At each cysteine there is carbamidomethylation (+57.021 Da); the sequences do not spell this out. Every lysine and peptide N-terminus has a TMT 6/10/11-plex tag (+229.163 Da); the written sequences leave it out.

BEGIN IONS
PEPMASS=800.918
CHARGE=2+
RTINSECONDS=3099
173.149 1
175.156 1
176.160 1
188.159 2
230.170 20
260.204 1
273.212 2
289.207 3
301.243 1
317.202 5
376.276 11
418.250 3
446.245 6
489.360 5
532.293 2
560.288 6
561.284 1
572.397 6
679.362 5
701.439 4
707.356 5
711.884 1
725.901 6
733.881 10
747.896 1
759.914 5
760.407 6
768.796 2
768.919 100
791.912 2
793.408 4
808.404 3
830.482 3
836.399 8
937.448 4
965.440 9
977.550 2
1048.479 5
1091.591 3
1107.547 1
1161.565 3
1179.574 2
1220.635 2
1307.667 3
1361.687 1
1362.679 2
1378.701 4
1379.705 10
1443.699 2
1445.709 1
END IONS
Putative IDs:
#1 SENFEEM(+15.99)LK	near certain
Elemental formula: C64[13C]8H115N13[15N]2O23S
Intensity explained: 76%
Protein match: Cellular retinoic acid-binding protein 2 (Crabp2, P22935)
Protein positions: 13-21
Taxon: Mus musculus
Precursor neutral mass: 1599.821 Da
Order not fixed by the main ion series: none
Annotated peaks:
y1	376.276
y2	489.360
b1	317.202
b2	446.245
b3	560.288
b4	707.356
b5	836.399
b6	965.440
y3-CH4SO	572.397
y4-CH4SO	701.439
y5-CH4SO	830.482
y6-CH4SO	977.550
y7-CH4SO	1091.591
y8-CH4SO	1220.635
b7-CH4SO	1048.479
b8-CH4SO	1161.565
a1	289.207
a2	418.250
a3	532.293
a4	679.362
a5	808.404
a6	937.448
p-CH4SO++	768.919
p-H2O++	791.912
whole tag	230.170

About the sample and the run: Species in the dataset: Homo sapiens and Mus musculus. Conditions of this sample: method: TMT isobaric labelling, high pH reversed-phase fractionation, nanoLC-MS/MS DDA; fraction: fraction 10. Protein cleavage by trypsin. Note that fragmentation was by HCD.